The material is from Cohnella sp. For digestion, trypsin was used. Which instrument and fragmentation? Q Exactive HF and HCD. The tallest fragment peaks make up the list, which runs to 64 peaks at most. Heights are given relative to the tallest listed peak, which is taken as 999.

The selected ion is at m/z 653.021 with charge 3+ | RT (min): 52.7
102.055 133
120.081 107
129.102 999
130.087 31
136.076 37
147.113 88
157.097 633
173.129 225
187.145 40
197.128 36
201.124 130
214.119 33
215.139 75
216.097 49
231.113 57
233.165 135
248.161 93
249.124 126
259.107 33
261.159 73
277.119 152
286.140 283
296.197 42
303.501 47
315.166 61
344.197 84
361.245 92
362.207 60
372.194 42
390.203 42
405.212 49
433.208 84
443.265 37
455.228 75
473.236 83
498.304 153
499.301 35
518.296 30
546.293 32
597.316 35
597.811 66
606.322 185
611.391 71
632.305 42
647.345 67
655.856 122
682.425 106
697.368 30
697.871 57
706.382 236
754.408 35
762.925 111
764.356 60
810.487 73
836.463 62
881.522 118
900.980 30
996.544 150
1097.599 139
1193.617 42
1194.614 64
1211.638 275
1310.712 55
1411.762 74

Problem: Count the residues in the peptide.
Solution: Residue count: 18.

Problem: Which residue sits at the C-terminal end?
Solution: K = lysine.

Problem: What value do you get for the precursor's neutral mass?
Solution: Evaluating 3 × (m/z − 1.00728) gives 1956.041 Da.

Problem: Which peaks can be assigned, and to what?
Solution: 147.113 = y1 +K; 248.161 = y2 +T; 361.245 = y3 +L; 498.304 = y4 +H; 611.391 = y5 +L; 682.425 = y6 +A; 810.487 = y7 +Q; 881.522 = y8 +A; 996.544 = y9 +D; 1097.599 = y10 +T; 1211.638 = y11 +N; 606.322 = y11++; 1310.712 = y12 +V; 655.856 = y12++; 1411.762 = y13 +T; 706.382 = y13++; 762.925 = y14++ +I; 836.463 = y15++ +F; 900.980 = y16++ +E; 157.097 = b2 +GV; 286.140 = b3 +E; 433.208 = b4 +F; 546.293 = b5 +I; 647.345 = b6 +T; 130.087 = y1-NH3; 1193.617 = y11-H2O; 1194.614 = y11-NH3; 597.316 = y11-H2O++; 597.811 = y11-NH3++; 697.368 = y13-H2O++; 697.871 = y13-NH3++; 754.408 = y14-NH3++; 129.102 = a2; 405.212 = a4; 518.296 = a5; 173.129 = int(TV-CO); 187.145 = int(IT-CO); 197.128 = int(IT-H2O); 201.124 = int(TV); 214.119 = int(VN); 215.139 = int(IT); 216.097 = int(NT); 233.165 = int(FI-CO); 249.124 = int(EF-CO); 259.107 = int(EF-H2O); 261.159 = int(FI); 277.119 = int(EF); 315.166 = int(TVN); 344.197 = int(FIT-H2O); 362.207 = int(FIT); 372.194 = int(EFI-H2O); 390.203 = int(EFI); 102.055 = E immonium; 120.081 = F immonium

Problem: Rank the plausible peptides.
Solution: GVEFITVNTDAQALHLTK [99%]

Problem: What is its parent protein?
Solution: Cell division protein FtsZ (ftsZ, A0ABT6TJY6, Cohnella hashimotonis), residues 37 to 54.

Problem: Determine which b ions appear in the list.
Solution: b2, b3, b4, b5 and b6.

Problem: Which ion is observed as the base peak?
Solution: The signal at m/z 129.102 is annotated a2: the first 2 residues (GV), charge 1+, minus CO.

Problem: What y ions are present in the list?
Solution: y1, y2, y3, y4, y5, y6, y7, y8, y9, y10, y11, y12, y13, y14, y15 and y16.